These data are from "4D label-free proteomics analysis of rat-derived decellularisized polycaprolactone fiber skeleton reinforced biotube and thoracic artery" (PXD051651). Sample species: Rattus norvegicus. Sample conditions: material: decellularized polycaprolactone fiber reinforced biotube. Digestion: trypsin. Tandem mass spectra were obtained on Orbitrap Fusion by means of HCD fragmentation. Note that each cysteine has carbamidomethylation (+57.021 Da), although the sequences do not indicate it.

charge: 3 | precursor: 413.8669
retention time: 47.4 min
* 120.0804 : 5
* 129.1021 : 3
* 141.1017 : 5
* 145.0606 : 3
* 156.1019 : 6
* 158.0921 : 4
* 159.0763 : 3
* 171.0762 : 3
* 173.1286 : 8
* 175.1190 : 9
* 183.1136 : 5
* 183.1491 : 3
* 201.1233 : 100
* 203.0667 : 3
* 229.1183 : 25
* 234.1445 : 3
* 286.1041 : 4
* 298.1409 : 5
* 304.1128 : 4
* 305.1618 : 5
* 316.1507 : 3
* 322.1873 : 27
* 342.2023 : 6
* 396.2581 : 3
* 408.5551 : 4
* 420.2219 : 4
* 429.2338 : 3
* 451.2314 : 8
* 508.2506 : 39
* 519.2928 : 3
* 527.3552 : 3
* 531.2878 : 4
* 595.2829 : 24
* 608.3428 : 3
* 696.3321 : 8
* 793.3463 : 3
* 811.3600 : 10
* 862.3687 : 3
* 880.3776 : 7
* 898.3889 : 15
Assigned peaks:
* 175.1190 = y1 +R
* 322.1873 = y2 +F
* 451.2314 = y3 +E
* 508.2506 = y4 +G
* 595.2829 = y5 +S
* 696.3321 = y6 +T
* 811.3600 = y7 +D
* 898.3889 = y8 +S
* 229.1183 = b2 +DI
* 342.2023 = b3 +I
* 429.2338 = b4 +S
* 158.0921 = y1-17
* 305.1618 = y2-17
* 793.3463 = y7-18
* 880.3776 = y8-18
* 201.1233 = a2
* 145.0606 = SG internal
* 203.0667 = SD internal
* 286.1041 = SDT-18 internal
* 298.1409 = ISD-18 internal
* 304.1128 = SDT internal
* 316.1507 = ISD internal
* 120.0804 = immonium F
Proposed peptides:
1) DIISDTSGEFR, firm
Mods: none | Chemical formula: C52H82N14O21 | Mass error: +0.8 ppm | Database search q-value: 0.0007 | Precursor neutral mass: 1238.579 Da